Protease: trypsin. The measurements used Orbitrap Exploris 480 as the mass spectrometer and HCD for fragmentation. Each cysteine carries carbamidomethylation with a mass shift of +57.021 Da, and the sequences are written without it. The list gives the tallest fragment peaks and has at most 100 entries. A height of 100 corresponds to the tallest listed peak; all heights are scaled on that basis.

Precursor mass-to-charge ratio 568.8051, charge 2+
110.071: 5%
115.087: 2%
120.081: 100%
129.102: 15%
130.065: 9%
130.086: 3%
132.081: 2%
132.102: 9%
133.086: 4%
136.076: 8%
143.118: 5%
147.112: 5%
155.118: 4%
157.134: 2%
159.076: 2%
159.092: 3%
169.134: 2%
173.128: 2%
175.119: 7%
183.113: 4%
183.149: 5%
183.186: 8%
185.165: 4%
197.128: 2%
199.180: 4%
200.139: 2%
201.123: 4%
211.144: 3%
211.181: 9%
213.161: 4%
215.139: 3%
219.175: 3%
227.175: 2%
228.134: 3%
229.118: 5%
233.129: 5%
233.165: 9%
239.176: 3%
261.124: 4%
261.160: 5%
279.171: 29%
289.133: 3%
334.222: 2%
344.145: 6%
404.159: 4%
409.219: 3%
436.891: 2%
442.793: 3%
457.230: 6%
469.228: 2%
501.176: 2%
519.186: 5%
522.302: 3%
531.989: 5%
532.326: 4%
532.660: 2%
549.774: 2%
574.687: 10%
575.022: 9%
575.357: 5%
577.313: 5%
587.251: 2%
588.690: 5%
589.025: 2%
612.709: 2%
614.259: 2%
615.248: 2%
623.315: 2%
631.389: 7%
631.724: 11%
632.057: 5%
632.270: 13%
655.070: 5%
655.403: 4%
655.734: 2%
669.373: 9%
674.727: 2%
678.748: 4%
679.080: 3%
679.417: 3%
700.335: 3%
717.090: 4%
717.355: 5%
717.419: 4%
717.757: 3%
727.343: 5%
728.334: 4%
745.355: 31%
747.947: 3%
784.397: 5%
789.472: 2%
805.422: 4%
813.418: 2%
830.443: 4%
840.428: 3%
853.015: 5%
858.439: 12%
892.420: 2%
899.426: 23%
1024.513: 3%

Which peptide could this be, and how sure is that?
{"CKDDLLIFL": 0.99}

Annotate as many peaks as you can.
120.081 F immonium
745.355 b6
279.171 y2
632.270 b5
858.439 b7
132.102 y1
344.145 internal DDL
457.230 internal DDLL
519.186 b4
717.355 a6
261.160 y2-H2O
727.343 b6-H2O
830.443 a7
728.334 b6-NH3
404.159 b3
289.133 b2
840.428 b7-H2O
614.259 b5-H2O
615.248 b5-NH3
501.176 b4-H2O

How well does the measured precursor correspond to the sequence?
The deviation from the calculated m/z of 568.8046 is +0.8 ppm.

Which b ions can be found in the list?
b2, b3, b4, b5, b6 and b7.